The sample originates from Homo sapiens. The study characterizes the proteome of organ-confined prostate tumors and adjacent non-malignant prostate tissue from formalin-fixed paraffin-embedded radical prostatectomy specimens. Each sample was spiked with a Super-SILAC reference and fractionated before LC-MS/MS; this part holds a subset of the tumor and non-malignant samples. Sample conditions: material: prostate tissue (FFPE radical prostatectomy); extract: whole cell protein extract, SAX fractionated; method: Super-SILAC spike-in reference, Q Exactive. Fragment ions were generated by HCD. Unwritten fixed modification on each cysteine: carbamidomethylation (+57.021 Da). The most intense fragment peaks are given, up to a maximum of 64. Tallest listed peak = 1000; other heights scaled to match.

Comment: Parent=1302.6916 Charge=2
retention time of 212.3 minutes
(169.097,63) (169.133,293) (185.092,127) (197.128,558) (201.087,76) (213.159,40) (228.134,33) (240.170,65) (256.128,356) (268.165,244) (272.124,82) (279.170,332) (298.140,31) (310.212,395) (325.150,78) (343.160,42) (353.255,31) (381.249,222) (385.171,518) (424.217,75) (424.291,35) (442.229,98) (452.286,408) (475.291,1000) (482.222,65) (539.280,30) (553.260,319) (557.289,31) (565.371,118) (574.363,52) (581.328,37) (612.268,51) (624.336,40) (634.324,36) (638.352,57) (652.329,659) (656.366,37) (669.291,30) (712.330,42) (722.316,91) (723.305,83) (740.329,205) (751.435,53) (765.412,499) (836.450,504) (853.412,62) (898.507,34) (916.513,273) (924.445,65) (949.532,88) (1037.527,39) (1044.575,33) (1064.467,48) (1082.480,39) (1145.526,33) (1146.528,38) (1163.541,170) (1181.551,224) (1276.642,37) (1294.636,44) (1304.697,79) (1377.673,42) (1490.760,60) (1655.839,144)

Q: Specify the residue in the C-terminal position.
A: F = phenylalanine.

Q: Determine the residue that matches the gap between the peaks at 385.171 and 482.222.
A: Gap 97.051: proline (P), residue mass 97.053.

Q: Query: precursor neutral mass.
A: Using (m/z − 1.00728) × 2, the mass is 2603.369 Da.

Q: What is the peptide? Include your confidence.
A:
1) [+42.0106]-AAAEPAVLALPNSGAGGAGAPSGTVPVLF (0.99)

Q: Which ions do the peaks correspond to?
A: 169.097 -> internal-PA; 169.133 -> internal-VP-CO; 185.092 -> b2; 197.128 -> internal-VP; 201.087 -> internal-AE; 213.159 -> internal-VL; 228.134 -> a3; 256.128 -> b3; 268.165 -> internal-PAV; 272.124 -> internal-AAE; 279.170 -> y2; 298.140 -> internal-AEP; 310.212 -> internal-PVL; 343.160 -> internal-PSGT; 381.249 -> internal-PAVL; 385.171 -> b4; 442.229 -> internal-PSGTV; 452.286 -> internal-PAVLA; 475.291 -> y4; 482.222 -> b5; 539.280 -> internal-PSGTVP; 553.260 -> b6; 565.371 -> internal-PAVLAL; 574.363 -> y5; 624.336 -> a7; 634.324 -> b7-H2O; 652.329 -> b7; 765.412 -> b8; 836.450 -> b9; 898.507 -> y9-H2O; 916.513 -> y9; 949.532 -> b10; 1044.575 -> y11; 1655.839 -> y19

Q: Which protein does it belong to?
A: Isochorismatase domain-containing protein 1 (ISOC1, Q96CN7), residues 2 to 30.

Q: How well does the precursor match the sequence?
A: Using the theoretical m/z of 1302.6870, one obtains an error of +3.5 ppm.